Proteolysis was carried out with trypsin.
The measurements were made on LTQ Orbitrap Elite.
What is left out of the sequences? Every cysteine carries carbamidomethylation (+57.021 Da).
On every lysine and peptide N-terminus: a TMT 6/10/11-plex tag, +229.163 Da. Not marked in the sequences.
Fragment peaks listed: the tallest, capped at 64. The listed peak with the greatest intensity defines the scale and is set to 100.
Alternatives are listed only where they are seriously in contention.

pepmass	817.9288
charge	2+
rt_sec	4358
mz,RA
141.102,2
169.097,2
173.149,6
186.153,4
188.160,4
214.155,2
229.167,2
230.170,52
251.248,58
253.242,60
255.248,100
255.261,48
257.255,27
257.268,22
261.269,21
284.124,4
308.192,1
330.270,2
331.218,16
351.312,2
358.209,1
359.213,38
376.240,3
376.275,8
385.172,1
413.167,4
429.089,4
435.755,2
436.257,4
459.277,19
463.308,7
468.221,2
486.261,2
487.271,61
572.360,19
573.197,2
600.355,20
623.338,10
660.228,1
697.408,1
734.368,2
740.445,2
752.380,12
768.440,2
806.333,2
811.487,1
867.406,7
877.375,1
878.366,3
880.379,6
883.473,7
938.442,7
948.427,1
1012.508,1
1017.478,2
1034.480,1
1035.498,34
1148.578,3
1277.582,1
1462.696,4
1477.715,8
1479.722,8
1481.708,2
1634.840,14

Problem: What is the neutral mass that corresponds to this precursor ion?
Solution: (m/z − 1.00728) × 2 = 1633.843 Da.

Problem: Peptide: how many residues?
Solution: Residue count: 10.

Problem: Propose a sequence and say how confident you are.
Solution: EQLPADECSK
Confidence: 99%

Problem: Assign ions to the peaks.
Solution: cleaved tag (230.170), int. PAD (284.124), a1 (331.218), b1 (359.213), y1 (376.275), int. PADE (413.167), a2 (459.277), y2 (463.308), b2 (487.271), a3 (572.360), int. PADEC (573.197), b3 (600.355), y3 (623.338), int. PADECS (660.228), b4 (697.408), y4-H2O (734.368), a5 (740.445), y4 (752.380), b5 (768.440), y5 (867.406), b6 (883.473), y6 (938.442), b7 (1012.508), y7-H2O (1017.478), y7 (1035.498), y8 (1148.578), parent (1634.840)

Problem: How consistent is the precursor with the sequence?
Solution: Theoretical m/z 817.9266; mass error +2.6 ppm.

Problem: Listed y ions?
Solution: y1, y2, y3, y4, y5, y6, y7 and y8.